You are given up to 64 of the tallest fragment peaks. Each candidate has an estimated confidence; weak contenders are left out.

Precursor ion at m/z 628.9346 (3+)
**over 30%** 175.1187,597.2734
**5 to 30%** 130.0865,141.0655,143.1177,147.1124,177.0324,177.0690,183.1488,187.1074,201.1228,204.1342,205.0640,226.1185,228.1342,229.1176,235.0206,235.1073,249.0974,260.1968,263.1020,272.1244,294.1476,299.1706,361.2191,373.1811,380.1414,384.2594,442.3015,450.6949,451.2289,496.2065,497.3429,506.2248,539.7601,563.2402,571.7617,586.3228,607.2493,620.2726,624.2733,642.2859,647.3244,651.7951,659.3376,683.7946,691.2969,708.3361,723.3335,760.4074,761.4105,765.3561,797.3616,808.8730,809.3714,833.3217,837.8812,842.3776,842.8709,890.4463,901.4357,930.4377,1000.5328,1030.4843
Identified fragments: 175.12: y1, 683.79: y12^2, 797.36: y15^2, 205.06: b2, 373.18: y3-CH4SO, 642.29: y6-CH4SO, 651.80: y12-CH4SO^2, 765.36: y15-CH4SO^2, 141.07: b2-CH4SO, 177.07: a2
ID: M(ox)GSGGIGGQFDRPGDM(ox)DR [tentative, 60%]
Neutral mass: 1883.782 Da

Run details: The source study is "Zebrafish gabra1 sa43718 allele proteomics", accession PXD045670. Taxon: Danio rerio. Sample details: material: whole brain homogenate. The protease here was trypsin. The mass spectrometer used for acquisition was Q Exactive.